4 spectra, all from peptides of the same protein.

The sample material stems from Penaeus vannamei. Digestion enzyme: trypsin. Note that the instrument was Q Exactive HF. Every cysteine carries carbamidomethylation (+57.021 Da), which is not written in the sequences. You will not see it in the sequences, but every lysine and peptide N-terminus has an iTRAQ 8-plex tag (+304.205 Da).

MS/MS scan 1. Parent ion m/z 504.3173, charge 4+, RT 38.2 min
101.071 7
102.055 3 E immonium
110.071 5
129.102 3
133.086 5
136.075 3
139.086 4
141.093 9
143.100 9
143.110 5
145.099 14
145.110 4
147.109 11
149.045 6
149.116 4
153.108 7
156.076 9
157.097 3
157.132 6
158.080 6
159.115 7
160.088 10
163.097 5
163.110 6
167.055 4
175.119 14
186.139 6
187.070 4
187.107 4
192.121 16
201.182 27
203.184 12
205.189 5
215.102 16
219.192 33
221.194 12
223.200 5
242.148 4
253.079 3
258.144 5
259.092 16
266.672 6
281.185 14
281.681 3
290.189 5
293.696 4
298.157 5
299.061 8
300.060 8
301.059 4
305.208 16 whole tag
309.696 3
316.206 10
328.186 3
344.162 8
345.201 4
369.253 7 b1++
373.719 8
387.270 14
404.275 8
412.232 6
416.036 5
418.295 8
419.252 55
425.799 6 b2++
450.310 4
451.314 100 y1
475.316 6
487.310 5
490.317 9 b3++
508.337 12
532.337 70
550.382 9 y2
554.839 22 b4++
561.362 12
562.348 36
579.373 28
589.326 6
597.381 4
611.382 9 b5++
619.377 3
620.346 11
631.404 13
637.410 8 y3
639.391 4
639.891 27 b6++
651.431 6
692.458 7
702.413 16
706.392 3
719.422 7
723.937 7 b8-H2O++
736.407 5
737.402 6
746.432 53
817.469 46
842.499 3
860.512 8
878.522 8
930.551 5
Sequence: KLEELGVSVK
Posterior probability: 0.90

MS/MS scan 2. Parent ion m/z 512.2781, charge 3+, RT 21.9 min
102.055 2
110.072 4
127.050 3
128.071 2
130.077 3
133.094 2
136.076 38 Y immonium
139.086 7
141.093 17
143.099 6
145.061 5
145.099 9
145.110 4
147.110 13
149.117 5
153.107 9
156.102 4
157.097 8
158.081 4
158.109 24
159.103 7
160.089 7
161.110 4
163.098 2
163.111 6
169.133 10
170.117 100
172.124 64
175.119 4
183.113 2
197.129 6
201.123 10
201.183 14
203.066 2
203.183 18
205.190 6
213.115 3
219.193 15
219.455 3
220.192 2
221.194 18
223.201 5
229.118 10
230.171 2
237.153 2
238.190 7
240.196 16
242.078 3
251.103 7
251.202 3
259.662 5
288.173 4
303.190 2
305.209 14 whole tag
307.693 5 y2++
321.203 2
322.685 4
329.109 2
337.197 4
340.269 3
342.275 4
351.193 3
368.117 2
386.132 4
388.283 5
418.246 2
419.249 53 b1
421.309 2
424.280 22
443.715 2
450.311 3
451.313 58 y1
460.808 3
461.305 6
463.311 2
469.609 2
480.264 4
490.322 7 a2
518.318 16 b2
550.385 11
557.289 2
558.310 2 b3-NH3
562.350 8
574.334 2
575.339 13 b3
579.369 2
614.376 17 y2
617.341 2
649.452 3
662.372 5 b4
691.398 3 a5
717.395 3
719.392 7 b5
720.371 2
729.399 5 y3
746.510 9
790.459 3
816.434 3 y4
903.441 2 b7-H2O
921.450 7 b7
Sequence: NVGSGSDYK
Posterior probability: 0.99

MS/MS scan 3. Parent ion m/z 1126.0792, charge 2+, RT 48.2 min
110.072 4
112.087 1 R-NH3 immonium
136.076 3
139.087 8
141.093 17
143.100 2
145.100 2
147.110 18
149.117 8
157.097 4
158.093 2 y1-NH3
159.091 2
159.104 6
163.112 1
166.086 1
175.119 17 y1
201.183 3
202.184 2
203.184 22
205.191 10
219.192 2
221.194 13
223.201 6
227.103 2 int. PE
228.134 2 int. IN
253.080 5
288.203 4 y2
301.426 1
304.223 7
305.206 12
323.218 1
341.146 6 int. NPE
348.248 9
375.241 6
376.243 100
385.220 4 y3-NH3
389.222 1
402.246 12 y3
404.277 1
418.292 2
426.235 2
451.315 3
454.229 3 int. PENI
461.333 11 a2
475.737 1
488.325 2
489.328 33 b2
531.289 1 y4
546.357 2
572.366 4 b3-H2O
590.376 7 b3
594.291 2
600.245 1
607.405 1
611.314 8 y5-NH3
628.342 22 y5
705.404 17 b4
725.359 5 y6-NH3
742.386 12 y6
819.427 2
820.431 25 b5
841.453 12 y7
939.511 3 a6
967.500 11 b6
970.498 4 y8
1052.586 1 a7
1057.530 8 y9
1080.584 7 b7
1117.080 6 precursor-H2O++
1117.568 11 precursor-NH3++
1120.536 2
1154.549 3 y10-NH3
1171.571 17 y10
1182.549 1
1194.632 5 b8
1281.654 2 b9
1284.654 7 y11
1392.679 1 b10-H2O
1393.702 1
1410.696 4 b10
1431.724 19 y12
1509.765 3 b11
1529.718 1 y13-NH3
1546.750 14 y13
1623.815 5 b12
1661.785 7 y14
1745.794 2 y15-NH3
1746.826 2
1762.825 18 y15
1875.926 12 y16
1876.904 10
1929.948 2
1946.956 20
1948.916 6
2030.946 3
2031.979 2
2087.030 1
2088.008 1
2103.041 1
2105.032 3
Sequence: AITDDFINSEVNPENIR
Posterior probability: 0.99

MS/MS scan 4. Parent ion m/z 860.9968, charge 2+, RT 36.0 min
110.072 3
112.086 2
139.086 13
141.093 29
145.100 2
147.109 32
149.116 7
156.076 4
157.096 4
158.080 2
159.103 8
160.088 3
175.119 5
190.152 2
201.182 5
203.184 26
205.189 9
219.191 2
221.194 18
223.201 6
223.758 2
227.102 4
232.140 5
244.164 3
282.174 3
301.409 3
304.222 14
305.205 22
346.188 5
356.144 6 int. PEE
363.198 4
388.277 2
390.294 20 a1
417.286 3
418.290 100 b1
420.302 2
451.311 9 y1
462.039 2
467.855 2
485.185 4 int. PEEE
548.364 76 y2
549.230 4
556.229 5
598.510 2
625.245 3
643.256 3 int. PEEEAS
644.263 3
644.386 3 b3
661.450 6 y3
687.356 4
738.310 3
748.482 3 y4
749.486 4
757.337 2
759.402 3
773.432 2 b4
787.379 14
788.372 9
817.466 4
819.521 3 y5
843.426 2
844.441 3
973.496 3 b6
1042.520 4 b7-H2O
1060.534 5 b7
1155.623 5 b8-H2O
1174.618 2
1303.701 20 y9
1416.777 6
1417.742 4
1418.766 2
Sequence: LPEEEASLPK
Posterior probability: 0.99

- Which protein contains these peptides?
  glutamate carboxypeptidase II (C7M84_003149, A0A423TNU3).

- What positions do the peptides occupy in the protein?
  AITDDFINSEVNPENIR (64-80), KLEELGVSVK (197-206), LPEEEASLPK (289-298), NVGSGSDYK (522-530).

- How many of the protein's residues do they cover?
  The sequence coverage is 46 of 755 residues, equal to 6%.